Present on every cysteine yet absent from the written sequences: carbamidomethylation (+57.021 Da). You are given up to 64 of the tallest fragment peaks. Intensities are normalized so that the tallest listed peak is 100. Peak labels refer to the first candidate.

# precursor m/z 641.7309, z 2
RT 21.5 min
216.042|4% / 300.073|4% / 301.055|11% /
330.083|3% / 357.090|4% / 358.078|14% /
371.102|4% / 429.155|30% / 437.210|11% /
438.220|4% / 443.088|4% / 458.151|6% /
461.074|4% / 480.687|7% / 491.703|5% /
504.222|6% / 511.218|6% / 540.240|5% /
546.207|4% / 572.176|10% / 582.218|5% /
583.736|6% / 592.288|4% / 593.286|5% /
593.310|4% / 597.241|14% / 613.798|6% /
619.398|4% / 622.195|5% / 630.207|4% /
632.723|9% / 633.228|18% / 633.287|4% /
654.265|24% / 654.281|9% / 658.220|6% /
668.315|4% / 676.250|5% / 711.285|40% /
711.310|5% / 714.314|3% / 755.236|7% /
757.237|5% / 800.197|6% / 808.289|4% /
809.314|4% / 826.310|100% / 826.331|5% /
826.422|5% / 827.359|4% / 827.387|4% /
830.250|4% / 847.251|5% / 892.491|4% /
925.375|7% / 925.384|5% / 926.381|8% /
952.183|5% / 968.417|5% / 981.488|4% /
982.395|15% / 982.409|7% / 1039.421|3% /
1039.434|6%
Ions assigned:
437.21  y_3
597.24  y_4
654.27  y_5
711.29  y_6
826.31  y_7
925.38  y_8
982.41  y_9
491.70  y_9++
1039.42  y_10
301.06  b_2
358.08  b_3
572.18  b_5
808.29  y_7-H2O
216.04  a_1
330.08  a_3
632.72  prec-H2O++
Peptide matches: {"Y(+79.97)GGVDGGCFDR": 0.99}
PTMs: phosphorylation on Y1
Theoretical neutral mass: 1281.4486 Da
Intensity explained: 48%
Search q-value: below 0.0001
Precursor neutral mass: 1281.447 Da
Order not shown by the fragments: F9-R11

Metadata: Material from Homo sapiens was analysed. Conditions of this sample: strain: HEK293T; material: cell lysate; extract: TiO2 phosphopeptide enrichment. Enzyme used for proteolysis: trypsin.